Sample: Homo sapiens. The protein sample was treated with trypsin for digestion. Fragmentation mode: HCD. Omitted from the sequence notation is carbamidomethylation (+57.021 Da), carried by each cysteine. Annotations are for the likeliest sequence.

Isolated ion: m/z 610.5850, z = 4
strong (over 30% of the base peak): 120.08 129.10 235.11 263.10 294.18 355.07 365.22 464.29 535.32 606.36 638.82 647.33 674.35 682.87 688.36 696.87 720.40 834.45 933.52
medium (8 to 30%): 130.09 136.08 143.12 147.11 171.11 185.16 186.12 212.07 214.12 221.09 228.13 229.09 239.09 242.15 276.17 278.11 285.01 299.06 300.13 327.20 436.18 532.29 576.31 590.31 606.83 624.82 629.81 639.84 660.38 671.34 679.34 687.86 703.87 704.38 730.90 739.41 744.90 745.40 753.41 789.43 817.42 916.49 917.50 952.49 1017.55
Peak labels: 535.32 = y5; 696.87 = b12 2+; 647.33 = b11 2+; 834.45 = y8; 365.22 = y3; 235.11 = a2; 688.36 = b12-NH3 2+; 294.18 = y2; 606.36 = y6; 464.29 = y4; 120.08 = immonium F; 638.82 = b11-NH3 2+; 720.40 = y7; 263.10 = b2; 129.10 = y1-H2O; 933.52 = y9; 147.11 = y1; 532.29 = b4; 753.41 = b13 2+; 917.50 = y9-NH3 isotope; 242.15 = AAV internal; 916.49 = y9-NH3; 214.12 = NV internal; 817.42 = y8-NH3; 789.43 = b6; 590.31 = b10 2+; 136.08 = immonium Y; 229.09 = NN internal; 745.40 = b13-NH3 2+ isotope; 130.09 = y1-NH3; 952.49 = b7; 660.38 = b5; 687.86 = b12-H2O 2+; 228.13 = LN internal; 186.12 = NV-CO internal; 300.13 = NNA internal; 171.11 = GL internal; 744.90 = b13-NH3 2+; 143.12 = GL-CO internal; 327.20 = LNV internal; 278.11 = YGG internal; 276.17 = y2-H2O
What it could be:
- DFLRKEYGGLNVLVNNAAVAFK at M+1: highly likely, 90%
Bonds covered: 17 of 21; From protein: Carbonyl reductase [NADPH] 3 (CBR3, O75828); Residues: 75-96; Precursor neutral mass: 2438.311 Da (M+1 peak); Residues whose order the peaks leave open: D1-F2, L3-R4, G8-L10